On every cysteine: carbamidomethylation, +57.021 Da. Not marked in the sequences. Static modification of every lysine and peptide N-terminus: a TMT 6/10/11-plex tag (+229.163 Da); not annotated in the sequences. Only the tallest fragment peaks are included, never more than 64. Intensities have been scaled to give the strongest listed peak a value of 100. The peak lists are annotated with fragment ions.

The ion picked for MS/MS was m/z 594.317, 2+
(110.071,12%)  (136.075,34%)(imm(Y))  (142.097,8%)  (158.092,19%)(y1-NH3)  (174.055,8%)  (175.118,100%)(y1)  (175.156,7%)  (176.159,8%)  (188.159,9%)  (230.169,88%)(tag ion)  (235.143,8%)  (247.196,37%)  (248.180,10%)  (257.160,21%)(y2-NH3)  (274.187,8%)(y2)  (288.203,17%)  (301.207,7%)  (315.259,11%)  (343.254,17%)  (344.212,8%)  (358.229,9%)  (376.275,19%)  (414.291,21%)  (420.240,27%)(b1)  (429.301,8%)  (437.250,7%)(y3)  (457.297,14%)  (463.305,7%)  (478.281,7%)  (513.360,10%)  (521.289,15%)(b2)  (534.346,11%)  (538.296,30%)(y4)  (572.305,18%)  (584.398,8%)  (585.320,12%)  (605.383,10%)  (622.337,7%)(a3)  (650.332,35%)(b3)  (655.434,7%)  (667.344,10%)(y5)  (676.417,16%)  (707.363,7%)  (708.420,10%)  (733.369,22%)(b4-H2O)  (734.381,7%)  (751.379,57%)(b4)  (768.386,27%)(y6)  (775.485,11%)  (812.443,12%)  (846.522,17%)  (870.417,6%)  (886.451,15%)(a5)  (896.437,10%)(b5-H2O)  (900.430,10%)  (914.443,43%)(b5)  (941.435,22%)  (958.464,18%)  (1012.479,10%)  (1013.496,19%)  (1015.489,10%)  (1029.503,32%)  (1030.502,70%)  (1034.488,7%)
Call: W[Trp->Kynurenin]TETYVR
Certainty: 0.90
Modifications: oxidation to kynurenine on W1
Molecular formula: C51[13C]4H83N12[15N]O16
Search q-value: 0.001
Stretches of unproven order: none

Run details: Species listed for the study: Homo sapiens and Mus musculus. Recorded for this sample: method: TMT isobaric labelling, high pH reversed-phase fractionation, nanoLC-MS/MS DDA; fraction: fraction 11. Proteins were subjected to digestion with trypsin. The spectra were recorded with HCD fragmentation.